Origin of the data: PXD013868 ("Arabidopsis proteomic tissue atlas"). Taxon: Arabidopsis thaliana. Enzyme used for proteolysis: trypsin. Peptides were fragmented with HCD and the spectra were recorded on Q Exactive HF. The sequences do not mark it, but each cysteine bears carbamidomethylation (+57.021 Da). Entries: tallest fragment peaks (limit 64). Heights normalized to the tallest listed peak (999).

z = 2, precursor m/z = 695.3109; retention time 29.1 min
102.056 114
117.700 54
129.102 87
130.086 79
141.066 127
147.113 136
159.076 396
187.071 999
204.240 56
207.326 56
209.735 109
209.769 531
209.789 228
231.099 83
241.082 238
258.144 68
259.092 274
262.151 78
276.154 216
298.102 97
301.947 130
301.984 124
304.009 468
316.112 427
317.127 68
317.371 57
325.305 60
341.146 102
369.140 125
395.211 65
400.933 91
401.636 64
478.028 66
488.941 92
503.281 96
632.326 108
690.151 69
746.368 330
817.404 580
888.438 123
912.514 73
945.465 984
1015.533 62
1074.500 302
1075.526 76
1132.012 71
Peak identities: 147.113 is y1; 276.154 is y2; 503.281 is y4; 632.326 is y5; 746.368 is y6; 817.404 is y7; 888.438 is y8; 945.465 is y9; 1074.500 is y10; 187.071 is b2; 316.112 is b3; 129.102 is y1-H2O; 130.086 is y1-NH3; 258.144 is y2-H2O; 298.102 is b3-H2O; 159.076 is a2; 231.099 is internal EE-CO; 241.082 is internal EE-H2O; 259.092 is internal EE; 102.056 is E immonium
Leading candidate: GEEEGAANENIEK [0.99]
Modifications: none
Chemical formula: C55H88N16O26
Calculated mass: 1388.6056 Da
Error: +1.2 ppm
Bond coverage: 10 of 12
Observed mass: 1388.607 Da
Order taken from the database: G1-E2, N10-I11